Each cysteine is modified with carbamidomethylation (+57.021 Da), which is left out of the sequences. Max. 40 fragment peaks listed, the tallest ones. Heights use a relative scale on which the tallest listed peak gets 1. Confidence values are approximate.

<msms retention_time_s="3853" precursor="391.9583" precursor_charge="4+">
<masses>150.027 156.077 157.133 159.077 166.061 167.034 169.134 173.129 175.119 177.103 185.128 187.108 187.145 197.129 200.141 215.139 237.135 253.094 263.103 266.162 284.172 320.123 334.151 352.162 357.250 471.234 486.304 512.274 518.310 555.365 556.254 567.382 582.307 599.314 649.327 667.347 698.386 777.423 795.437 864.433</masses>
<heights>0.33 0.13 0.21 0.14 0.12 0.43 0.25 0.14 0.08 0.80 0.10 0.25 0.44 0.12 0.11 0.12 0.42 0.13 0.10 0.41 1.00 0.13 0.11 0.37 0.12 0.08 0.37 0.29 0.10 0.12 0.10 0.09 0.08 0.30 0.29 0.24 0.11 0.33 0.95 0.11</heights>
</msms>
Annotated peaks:
* 284.172 = y2
* 599.314 = y5
* 698.386 = y6
* 795.437 = y7
* 215.139 = b2
* 266.162 = y2-H2O
* 777.423 = y7-H2O
* 197.129 = b2-H2O
* 187.145 = a2
* 320.123 = int. GFD
* 352.162 = int. DVH
* 512.274 = int. PVSID
* 649.327 = int. PVSIDH
Candidate: ITGFDVHPVSIDHK
Estimated probability: 0.90
Other possibilities: none in contention
Mods: none
Molecular formula: C71H109N19O21
Theoretical neutral mass: 1563.8045 Da
Backbone bonds with an ion: 5 of 13
Measured neutral mass: 1563.804 Da
Order not fixed by the main ion series: I1-T2, G3-H7, S10-D12, H13-K14

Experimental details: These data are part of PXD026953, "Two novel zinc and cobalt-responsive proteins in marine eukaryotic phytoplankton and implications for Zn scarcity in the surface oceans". The study asks how marine diatoms respond at the proteome level to scarce zinc and cobalt, and identifies two Zn/Co responsive proteins (ZCRP-A and ZCRP-B). In this dataset, Thalassiosira pseudonana cultures grown with added zinc (no cobalt) or with a range of added cobalt (no zinc) were analysed by label-free global proteomics. Conditions of this sample: organism: Thalassiosira pseudonana; strain: CCMP1335; material: whole cells; treatment: cobalt added (no zinc); time: log phase; medium: EDTA-buffered trace metal seawater medium. Enzymatic digestion was performed using trypsin. Spectra were acquired on Q Exactive.